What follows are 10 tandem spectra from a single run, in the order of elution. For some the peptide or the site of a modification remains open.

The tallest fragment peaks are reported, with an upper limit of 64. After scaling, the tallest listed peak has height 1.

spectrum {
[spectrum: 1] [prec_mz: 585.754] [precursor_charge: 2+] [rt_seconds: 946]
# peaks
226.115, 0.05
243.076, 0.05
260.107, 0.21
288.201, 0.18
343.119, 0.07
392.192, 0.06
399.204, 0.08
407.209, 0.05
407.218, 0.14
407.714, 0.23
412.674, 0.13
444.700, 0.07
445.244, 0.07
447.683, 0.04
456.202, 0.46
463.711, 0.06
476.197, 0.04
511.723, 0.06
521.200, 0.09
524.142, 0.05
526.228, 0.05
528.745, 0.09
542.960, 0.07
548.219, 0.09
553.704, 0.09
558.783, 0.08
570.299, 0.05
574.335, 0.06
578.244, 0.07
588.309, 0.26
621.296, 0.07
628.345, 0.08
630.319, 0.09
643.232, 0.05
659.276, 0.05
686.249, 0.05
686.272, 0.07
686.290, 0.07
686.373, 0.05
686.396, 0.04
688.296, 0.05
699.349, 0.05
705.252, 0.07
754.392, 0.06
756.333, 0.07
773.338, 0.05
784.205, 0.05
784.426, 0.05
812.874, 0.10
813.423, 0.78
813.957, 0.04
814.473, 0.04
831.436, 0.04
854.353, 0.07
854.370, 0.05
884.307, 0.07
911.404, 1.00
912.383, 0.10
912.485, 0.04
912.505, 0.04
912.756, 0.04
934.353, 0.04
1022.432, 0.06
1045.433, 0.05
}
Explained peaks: [(911.40, "y8"), (813.42, "y8-H3PO4"), (456.20, "y8++"), (588.31, "y6-H3PO4"), (260.11, "b2"), (288.20, "y2"), (407.22, "y8-H3PO4++"), (686.29, "y6"), (511.72, "y9-NH3++"), (1022.43, "y9-NH3"), (243.08, "b2-NH3"), (659.28, "b6"), (447.68, "y8-NH3++")]
Top hit: MQPQSSGS(ph)LR 0.50; else MQPQS(ph)SGSLR 0.25; else MQPQSS(ph)GSLR 0.15
These differ only in where the modification sits.

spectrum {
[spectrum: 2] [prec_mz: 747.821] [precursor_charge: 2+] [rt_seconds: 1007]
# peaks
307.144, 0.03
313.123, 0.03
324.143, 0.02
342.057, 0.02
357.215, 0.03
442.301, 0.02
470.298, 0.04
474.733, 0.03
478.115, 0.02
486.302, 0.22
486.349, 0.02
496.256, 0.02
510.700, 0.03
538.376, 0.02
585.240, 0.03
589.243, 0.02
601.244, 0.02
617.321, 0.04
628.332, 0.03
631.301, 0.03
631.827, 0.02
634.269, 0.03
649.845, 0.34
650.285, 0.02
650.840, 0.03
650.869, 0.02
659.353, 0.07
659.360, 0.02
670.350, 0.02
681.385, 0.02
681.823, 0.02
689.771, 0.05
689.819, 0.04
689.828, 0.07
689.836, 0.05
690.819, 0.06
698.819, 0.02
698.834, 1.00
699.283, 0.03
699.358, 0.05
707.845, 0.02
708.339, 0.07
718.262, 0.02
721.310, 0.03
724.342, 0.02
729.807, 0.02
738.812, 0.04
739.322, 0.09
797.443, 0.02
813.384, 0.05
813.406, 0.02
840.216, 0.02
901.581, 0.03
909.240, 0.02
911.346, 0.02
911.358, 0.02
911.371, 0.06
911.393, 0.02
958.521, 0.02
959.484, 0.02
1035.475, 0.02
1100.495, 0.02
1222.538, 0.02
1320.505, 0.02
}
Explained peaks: [(698.83, "parent-H3PO4++"), (486.30, "y4"), (739.32, "parent-NH3++"), (738.81, "parent-H2O++"), (1100.50, "y10"), (1222.54, "b12-H3PO4"), (1320.51, "b12"), (724.34, "y6"), (911.36, "b9-H3PO4")]
Top hit: RS(ph)ATSTSAS(ph)PTLR 0.60; else RSATS(ph)TSAS(ph)PTLR 0.10; else RSATSTS(ph)AS(ph)PTLR 0.05; else RSAT(ph)STSAS(ph)PTLR 0.05
These differ only in where the modification sits.

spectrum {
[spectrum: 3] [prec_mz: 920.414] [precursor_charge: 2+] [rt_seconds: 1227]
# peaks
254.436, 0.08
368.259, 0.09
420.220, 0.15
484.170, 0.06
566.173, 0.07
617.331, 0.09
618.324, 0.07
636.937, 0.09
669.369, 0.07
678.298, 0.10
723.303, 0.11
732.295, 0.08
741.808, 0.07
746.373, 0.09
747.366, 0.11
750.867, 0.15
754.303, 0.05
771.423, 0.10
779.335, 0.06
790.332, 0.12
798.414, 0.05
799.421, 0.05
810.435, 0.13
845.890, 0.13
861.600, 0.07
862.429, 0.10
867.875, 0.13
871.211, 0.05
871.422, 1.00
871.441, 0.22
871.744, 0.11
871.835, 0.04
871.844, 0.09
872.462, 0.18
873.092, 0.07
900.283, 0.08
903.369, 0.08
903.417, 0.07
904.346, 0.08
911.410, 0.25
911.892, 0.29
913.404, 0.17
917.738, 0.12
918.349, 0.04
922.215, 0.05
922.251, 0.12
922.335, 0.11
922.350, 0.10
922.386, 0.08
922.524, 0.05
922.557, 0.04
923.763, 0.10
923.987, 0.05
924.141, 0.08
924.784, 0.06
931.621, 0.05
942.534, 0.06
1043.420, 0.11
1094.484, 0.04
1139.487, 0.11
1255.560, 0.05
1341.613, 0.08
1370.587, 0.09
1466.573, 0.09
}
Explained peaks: [(871.42, "parent-H3PO4++"), (911.89, "parent-NH3++"), (911.41, "parent-H2O++"), (790.33, "b13++"), (1466.57, "b12"), (746.37, "y6"), (617.33, "y5"), (669.37, "b6"), (799.42, "b7 isotope"), (798.41, "b7")]
Top hit: LEVNGRES(ph)EEENLNK 0.90
Chemical formula: C71H119N22O33P | Calculated mass: 1838.8048 Da | Cleavages seen: 6 of 14

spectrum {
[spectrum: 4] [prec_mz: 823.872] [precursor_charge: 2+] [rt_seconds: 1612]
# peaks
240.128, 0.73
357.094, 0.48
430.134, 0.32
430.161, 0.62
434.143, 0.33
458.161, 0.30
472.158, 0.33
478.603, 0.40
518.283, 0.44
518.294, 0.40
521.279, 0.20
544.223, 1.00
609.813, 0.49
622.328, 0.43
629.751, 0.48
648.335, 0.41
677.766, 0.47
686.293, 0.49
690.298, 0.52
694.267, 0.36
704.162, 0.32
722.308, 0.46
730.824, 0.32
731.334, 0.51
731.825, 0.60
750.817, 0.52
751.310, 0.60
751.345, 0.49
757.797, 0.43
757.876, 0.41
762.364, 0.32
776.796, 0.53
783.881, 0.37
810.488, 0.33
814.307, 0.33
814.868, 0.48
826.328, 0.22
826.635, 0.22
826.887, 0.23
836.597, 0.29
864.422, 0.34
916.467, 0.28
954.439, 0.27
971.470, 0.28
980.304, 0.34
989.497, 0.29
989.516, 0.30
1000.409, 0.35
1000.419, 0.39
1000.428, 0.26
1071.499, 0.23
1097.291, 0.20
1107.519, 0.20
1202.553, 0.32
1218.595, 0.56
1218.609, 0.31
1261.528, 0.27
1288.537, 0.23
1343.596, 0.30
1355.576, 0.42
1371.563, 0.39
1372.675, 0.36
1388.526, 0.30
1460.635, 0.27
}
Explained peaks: [(750.82, "b12++"), (686.29, "b11++"), (629.75, "b10++"), (814.87, "parent-H2O++"), (722.31, "y11-NH3++"), (518.28, "y4"), (1371.56, "b11"), (1000.41, "b8"), (430.13, "b3"), (730.82, "y11++"), (762.36, "y6"), (1343.60, "a11"), (989.50, "y8"), (971.47, "y8-H2O"), (1460.64, "y11")]
Top hit: SVY(ph)IDARDEELEK 0.98
Chemical formula: C67H108N17O29P | Calculated mass: 1645.7236 Da | Cleavages seen: 9 of 12

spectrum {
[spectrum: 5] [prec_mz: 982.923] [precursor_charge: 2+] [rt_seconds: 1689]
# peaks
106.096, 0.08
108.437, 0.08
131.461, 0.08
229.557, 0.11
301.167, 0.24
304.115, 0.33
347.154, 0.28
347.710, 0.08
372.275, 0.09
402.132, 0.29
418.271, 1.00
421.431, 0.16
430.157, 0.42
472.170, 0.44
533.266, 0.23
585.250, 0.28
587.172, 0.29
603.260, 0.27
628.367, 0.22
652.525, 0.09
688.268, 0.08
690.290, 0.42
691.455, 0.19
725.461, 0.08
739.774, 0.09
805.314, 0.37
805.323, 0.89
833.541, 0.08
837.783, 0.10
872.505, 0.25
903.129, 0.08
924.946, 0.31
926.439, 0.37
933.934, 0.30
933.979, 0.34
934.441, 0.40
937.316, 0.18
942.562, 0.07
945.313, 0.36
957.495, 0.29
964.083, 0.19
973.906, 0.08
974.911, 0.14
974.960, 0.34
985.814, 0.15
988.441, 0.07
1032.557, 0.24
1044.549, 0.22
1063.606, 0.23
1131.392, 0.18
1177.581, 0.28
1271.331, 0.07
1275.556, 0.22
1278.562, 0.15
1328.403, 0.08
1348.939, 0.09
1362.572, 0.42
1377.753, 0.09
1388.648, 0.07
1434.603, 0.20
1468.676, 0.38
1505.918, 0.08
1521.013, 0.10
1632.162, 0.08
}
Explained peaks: [(418.27, "y4"), (805.32, "b8"), (690.29, "b7"), (1362.57, "y13"), (934.44, "parent-H3PO4++ isotope"), (304.12, "b3"), (933.93, "parent-H3PO4++"), (585.25, "b6-H2O"), (1177.58, "y12-H3PO4"), (603.26, "b6"), (628.37, "y6-NH3"), (1275.56, "y12"), (973.91, "parent-H2O++")]
Top hit: SSELDASDSSSSS(ph)NLSLAK 0.20; else SSELDASDSSS(ph)SSNLSLAK 0.20; else SSELDASDSS(ph)SSSNLSLAK 0.20; else SSELDASDSSSS(ph)SNLSLAK 0.20
These differ only in where the modification sits.

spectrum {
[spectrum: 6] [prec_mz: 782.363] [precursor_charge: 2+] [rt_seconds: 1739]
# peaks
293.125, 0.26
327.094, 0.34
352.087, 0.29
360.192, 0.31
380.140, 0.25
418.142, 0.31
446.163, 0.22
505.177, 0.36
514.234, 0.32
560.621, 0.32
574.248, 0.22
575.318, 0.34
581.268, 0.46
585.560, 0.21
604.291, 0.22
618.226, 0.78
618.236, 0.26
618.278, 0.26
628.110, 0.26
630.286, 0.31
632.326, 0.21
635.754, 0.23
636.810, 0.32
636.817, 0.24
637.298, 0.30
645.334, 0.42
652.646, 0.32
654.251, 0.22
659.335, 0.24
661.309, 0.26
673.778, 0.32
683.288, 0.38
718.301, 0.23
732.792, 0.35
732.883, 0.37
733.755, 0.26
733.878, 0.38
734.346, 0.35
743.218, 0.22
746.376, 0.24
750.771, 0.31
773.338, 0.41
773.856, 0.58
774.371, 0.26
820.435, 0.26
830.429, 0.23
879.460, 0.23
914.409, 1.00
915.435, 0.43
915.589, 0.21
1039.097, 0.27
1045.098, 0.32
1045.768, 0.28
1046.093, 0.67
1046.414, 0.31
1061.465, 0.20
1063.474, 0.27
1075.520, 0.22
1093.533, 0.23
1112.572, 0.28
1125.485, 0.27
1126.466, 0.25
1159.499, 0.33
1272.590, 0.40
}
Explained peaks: [(773.86, "parent-NH3++"), (773.34, "parent-H2O++"), (1272.59, "y11"), (1159.50, "y10"), (514.23, "y9-H2O++"), (636.81, "y11++"), (418.14, "y2"), (1075.52, "b10"), (632.33, "b5")]
Top hit: YQINIDGTVAAY(ph)R 0.90
Chemical formula: C66H103N18O24P | Calculated mass: 1562.7130 Da | Cleavages seen: 5 of 12

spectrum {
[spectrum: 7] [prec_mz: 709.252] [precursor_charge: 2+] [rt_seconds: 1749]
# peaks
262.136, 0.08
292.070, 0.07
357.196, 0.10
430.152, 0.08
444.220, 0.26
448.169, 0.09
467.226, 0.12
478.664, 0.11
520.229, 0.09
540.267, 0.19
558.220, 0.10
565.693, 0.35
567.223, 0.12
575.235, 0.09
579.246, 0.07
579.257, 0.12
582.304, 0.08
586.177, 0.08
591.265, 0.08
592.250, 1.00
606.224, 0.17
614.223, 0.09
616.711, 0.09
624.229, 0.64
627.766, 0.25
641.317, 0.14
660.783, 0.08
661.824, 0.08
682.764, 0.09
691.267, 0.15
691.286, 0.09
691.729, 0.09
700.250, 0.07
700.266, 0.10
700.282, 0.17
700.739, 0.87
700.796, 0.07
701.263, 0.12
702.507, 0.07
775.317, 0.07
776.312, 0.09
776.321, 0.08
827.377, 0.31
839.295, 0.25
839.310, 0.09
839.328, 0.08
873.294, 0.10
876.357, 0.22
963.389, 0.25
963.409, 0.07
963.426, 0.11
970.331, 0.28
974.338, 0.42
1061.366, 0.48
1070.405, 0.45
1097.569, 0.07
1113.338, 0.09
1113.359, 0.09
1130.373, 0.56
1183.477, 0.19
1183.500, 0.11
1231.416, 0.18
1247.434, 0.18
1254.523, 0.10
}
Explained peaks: [(700.74, "parent-NH3++"), (1130.37, "y7"), (565.69, "y7++"), (970.33, "y6"), (839.30, "y5"), (1231.42, "y8"), (467.23, "y3"), (448.17, "b3"), (1113.34, "y7-NH3"), (430.15, "b3-H2O"), (700.25, "parent-H2O++")]
Top hit: WTC(cam)MEY(ph)YER 0.95
Chemical formula: C59H81N14O21PS2 | Calculated mass: 1416.4880 Da | Cleavages seen: 5 of 8

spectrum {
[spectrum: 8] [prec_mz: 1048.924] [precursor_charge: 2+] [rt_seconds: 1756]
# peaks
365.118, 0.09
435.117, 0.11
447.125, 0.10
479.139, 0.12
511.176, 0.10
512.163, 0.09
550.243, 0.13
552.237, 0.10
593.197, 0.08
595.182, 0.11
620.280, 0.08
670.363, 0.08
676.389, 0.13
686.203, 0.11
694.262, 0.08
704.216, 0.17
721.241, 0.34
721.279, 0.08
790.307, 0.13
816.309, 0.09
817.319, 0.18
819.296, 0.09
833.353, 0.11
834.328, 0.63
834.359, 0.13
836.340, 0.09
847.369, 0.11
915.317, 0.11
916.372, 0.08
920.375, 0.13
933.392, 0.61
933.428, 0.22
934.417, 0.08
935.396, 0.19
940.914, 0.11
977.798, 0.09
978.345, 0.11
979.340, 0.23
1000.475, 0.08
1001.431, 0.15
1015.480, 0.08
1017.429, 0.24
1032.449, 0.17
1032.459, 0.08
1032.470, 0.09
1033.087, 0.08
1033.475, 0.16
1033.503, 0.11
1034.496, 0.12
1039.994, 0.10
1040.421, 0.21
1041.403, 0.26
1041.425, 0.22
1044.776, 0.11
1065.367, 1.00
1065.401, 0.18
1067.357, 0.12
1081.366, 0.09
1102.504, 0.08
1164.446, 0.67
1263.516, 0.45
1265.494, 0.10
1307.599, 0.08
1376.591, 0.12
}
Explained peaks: [(1065.37, "y8"), (1164.45, "y9"), (834.33, "b7"), (933.39, "b8"), (1263.52, "y10"), (721.24, "b6"), (1040.42, "parent-NH3++"), (817.32, "b7-NH3"), (704.22, "b6-NH3"), (1376.59, "y11"), (479.14, "b4"), (978.35, "y7"), (816.31, "b7-H2O"), (1032.47, "b9"), (620.28, "y5"), (916.37, "b8-NH3"), (593.20, "b5")]
Top hit: TDM(ox)DNQIVVSDY(ph)AQMDR 0.99
Chemical formula: C81H130N23O36PS2 | Calculated mass: 2095.8228 Da | Cleavages seen: 8 of 16

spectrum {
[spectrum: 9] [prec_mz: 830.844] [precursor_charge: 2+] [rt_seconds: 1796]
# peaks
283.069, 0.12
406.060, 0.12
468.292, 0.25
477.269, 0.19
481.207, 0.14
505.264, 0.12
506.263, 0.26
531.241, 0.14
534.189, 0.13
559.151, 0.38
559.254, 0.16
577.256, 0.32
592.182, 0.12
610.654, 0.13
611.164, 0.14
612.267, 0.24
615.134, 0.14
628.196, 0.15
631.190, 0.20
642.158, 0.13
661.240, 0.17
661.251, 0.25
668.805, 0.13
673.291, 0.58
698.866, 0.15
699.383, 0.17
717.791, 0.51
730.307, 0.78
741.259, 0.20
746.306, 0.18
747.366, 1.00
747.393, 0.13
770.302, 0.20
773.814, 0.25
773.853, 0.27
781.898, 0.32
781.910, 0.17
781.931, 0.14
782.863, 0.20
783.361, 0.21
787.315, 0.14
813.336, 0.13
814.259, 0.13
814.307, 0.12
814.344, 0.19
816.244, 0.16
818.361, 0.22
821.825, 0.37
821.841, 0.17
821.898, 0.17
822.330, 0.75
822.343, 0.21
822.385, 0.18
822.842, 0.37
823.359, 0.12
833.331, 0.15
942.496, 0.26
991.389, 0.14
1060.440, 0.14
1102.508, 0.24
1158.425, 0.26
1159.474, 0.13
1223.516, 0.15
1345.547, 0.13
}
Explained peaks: [(730.31, "y11++"), (822.33, "parent-NH3++"), (673.29, "y10++"), (559.15, "b4"), (822.84, "parent-H2O++ 2nd isotope"), (942.50, "y8"), (773.81, "y12++"), (1102.51, "y9"), (822.34, "parent-H2O++ isotope"), (631.19, "int(NY(ph)C(cam)L)"), (821.84, "parent-H2O++"), (814.26, "b6-H2O"), (1345.55, "y10")]
Top hit: NSNY(ph)C(cam)LPSYTAYK 0.90
Chemical formula: C70H102N17O26PS | Calculated mass: 1659.6640 Da | Cleavages seen: 5 of 12

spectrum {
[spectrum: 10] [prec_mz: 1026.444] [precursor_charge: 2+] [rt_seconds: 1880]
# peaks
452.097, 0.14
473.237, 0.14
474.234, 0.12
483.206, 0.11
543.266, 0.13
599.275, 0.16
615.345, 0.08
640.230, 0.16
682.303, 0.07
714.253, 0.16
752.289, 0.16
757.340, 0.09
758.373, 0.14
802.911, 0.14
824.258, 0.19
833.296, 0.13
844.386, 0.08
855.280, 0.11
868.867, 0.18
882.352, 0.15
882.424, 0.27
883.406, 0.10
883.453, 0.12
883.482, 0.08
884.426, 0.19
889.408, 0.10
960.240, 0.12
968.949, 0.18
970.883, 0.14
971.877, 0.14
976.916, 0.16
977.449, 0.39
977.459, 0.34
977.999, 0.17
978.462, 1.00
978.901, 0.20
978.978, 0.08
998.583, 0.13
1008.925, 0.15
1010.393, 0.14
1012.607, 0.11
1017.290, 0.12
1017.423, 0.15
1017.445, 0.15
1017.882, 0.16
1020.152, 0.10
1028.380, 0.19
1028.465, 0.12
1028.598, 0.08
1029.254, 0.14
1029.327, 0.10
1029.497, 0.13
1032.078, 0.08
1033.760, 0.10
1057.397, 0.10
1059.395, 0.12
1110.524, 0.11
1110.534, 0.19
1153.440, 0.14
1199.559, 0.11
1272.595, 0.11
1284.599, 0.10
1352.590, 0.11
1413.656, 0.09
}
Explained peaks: [(978.46, "y8-NH3"), (977.46, "parent-H3PO4++"), (882.42, "y7"), (1110.53, "y9"), (599.28, "y10++"), (640.23, "b6"), (1017.45, "parent-H2O++"), (473.24, "b5"), (1153.44, "b12-NH3"), (1352.59, "b14-H2O"), (1272.60, "b14-H3PO4"), (1284.60, "y11"), (1057.40, "b11"), (757.34, "b9-H3PO4"), (844.39, "b10-H3PO4"), (682.30, "y5")]
Top hit: TGSNIS(ph)GASSDISLDEQYK 0.80

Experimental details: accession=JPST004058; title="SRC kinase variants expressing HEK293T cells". Sampled organism(s): Homo sapiens. Lysate digested with EasyPep Mini kit; phosphopeptides enriched with High-Select TiO2 kit; LC-MS/MS. The sample: strain: HEK293T; material: cell lysate; extract: TiO2 phosphopeptide enrichment. Digestion protease: trypsin.